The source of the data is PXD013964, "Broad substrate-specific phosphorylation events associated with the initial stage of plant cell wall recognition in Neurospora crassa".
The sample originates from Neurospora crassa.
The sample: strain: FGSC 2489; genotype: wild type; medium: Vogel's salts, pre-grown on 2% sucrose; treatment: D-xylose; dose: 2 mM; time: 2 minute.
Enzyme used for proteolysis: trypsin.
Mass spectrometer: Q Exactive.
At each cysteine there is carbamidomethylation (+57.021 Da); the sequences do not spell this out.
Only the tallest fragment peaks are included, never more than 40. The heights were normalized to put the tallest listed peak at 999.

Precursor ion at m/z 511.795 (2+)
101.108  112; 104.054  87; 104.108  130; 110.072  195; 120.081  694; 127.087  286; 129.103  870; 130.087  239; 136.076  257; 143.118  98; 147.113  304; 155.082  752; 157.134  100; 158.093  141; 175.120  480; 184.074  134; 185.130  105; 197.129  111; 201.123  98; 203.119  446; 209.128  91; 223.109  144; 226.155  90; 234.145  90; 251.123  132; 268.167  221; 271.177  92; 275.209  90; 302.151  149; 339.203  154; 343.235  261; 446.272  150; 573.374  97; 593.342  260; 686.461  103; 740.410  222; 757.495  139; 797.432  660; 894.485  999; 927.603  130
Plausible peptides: {"KPGFFASLR": 0.99}
Share of listed intensity explained: 53% | Cleavages seen: 6 of 8 | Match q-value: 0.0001 | Protein's organism: Neurospora crassa | Residues whose order the peaks leave open: A6-L8
Peak annotations: 175.120 (y1 +R); 446.272 (y4 +ASL); 593.342 (y5 +F); 740.410 (y6 +F); 797.432 (y7 +G); 894.485 (y8 +P); 226.155 (b2 +KP); 158.093 (y1-NH3); 271.177 (y2-NH3); 209.128 (b2-NH3); 101.108 (a1); 127.087 (internal-PG-CO); 155.082 (internal-PG); 201.123 (internal-SL); 302.151 (internal-PGF); 120.081 (imm F)